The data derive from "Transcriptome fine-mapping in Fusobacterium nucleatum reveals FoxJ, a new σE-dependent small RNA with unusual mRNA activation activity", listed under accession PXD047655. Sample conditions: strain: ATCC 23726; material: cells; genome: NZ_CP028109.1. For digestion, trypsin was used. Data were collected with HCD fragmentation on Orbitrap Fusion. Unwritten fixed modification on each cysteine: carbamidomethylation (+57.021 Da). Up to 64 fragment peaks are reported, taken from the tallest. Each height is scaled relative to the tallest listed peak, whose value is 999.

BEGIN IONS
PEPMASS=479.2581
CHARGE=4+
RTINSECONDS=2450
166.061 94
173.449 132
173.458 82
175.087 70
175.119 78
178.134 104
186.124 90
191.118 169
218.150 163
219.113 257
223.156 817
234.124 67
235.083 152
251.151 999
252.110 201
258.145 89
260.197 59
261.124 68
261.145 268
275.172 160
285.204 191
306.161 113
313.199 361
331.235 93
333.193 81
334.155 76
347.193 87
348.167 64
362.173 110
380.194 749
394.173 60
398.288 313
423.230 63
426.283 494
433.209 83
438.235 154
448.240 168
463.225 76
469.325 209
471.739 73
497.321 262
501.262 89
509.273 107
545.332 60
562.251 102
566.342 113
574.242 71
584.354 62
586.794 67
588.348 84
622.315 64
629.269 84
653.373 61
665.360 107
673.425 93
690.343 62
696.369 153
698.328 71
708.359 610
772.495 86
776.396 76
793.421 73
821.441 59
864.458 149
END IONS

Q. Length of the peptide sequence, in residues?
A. Residue count: 20.

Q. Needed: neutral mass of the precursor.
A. Take the m/z, subtract 1.00728, multiply what remains by 4, and you get 1913.003 Da.

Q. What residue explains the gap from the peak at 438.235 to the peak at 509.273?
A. Observed 71.038, residue mass 71.037, matched to alanine (A).

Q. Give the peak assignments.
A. 218.150 y2, 258.145 y3-NH3, 275.172 y3, 285.204 a3, 313.199 b3, 398.288 a4, 426.283 b4, 438.235 y4, 448.240 b10-H2O++, 469.325 a5, 497.321 b5, 501.262 y10++, 509.273 y5, 566.342 b6-H2O, 584.354 b6, 586.794 y12++, 622.315 y13++, 653.373 b7-H2O, 665.360 y7, 776.396 y8-NH3, 793.421 y8, 864.458 y9

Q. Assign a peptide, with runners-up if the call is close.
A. RGVIASSAGNHAQGVAYGAK (probable)

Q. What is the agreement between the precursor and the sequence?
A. The calculated value is m/z 479.2540, and the resulting error is +8.6 ppm.